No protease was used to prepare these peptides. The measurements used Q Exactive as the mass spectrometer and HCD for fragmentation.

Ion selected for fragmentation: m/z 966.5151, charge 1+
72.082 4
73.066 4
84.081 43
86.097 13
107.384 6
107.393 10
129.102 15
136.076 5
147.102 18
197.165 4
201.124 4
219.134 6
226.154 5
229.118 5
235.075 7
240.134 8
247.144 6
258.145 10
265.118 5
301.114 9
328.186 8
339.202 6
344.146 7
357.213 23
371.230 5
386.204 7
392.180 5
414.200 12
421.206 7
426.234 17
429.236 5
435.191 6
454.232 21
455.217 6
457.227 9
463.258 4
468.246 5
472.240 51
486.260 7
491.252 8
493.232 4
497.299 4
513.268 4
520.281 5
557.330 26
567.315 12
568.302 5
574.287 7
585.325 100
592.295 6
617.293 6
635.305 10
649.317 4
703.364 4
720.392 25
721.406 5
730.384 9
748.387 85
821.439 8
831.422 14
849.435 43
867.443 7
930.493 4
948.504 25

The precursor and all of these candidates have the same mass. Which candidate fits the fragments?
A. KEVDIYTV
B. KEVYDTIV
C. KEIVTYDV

Selected: A, KEVDIYTV. For the b and y ions, the match counts are 7 for A, 5 for B and 3 for C.

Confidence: 99%
Peak annotations: V immonium 72.082 | K-NH3 immonium 84.081 | L/I immonium 86.097 | Y immonium 136.076 | y2-H2O 201.124 | y2 219.134 | int. EV 229.118 | b2 258.145 | int. YT 265.118 | int. VDI 328.186 | int. EVD 344.146 | b3 357.213 | int. DIY 392.180 | b4-H2O 454.232 | b4-NH3 455.217 | int. EVDI 457.227 | b4 472.240 | int. VDIY 491.252 | int. DIYT 493.232 | a5 557.330 | b5-H2O 567.315 | b5-NH3 568.302 | b5 585.325 | y5-H2O 592.295 | a6 720.392 | b6 748.387 | a7 821.439 | b7-H2O 831.422 | b7 849.435 | parent-H2O 948.504